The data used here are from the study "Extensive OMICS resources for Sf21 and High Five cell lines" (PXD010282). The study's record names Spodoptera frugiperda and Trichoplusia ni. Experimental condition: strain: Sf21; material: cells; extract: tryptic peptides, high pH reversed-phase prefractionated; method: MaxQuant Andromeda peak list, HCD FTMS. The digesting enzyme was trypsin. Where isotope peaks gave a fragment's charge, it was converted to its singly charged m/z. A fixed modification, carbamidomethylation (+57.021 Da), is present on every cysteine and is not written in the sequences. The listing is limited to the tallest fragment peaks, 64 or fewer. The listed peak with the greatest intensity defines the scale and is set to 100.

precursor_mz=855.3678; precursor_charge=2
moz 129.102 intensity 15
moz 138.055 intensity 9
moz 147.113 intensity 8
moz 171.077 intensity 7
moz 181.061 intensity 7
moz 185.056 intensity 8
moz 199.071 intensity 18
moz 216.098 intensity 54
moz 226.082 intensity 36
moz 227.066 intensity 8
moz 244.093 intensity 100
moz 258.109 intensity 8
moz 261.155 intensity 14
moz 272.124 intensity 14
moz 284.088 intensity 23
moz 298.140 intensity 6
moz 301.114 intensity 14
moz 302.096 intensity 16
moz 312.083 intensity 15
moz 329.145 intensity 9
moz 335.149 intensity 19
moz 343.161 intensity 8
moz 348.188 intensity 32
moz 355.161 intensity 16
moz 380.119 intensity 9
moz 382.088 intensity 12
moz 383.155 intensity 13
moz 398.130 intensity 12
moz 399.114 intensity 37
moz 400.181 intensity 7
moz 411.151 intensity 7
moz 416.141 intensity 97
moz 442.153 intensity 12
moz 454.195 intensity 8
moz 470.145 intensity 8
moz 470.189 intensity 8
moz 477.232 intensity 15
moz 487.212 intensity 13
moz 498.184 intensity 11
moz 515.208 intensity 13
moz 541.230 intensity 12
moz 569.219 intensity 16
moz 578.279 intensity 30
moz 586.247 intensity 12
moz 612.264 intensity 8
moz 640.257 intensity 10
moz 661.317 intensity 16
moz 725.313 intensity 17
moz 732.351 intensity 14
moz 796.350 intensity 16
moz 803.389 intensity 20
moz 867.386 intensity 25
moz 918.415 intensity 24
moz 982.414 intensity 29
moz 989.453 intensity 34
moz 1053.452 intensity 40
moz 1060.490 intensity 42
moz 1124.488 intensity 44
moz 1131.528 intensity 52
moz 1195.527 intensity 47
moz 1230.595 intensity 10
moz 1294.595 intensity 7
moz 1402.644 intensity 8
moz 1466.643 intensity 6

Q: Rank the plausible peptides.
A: NEGDVAAADAAM[Oxidation]TESNK (confidence 0.99)

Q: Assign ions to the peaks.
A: y1 = 147.11; y2 = 261.16; y3 = 348.19; y4 = 477.23; y5 = 578.28; y6 = 725.31; y7 = 796.35; y8 = 867.39; y9 = 982.41; y10 = 1053.45; y11 = 1124.49; y12 = 1195.53; y13 = 1294.60; y15 = 1466.64; b2 = 244.09; b3 = 301.11; b4 = 416.14; b5 = 515.21; b6 = 586.25; y1-H2O = 129.10; y6-CH4SO = 661.32; y7-CH4SO = 732.35; y8-CH4SO = 803.39; y9-CH4SO = 918.42; y10-CH4SO = 989.45; y11-CH4SO = 1060.49; y12-CH4SO = 1131.53; y13-CH4SO = 1230.60; y15-CH4SO = 1402.64; b2-H2O = 226.08; b2-NH3 = 227.07; b3-NH3 = 284.09; b4-H2O = 398.13; b4-NH3 = 399.11; b5-NH3 = 498.18; b6-NH3 = 569.22; b7-NH3 = 640.26; a2 = 216.10; a5 = 487.21; AAD internal = 258.11; GDV internal = 272.12; EGD internal = 302.10; AAAD internal = 329.15; GDVA internal = 343.16

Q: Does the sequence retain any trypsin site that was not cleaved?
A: None.

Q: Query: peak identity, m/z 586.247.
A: Peak m/z 586.247 -> b6: the first 6 residues (NEGDVA), charge 1+.

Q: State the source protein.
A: Nucleoprotein TPR (LOC118272707, A0A9R0D9F8, Spodoptera frugiperda), residues 1512 to 1528 (other genes whose proteins hold it: 1).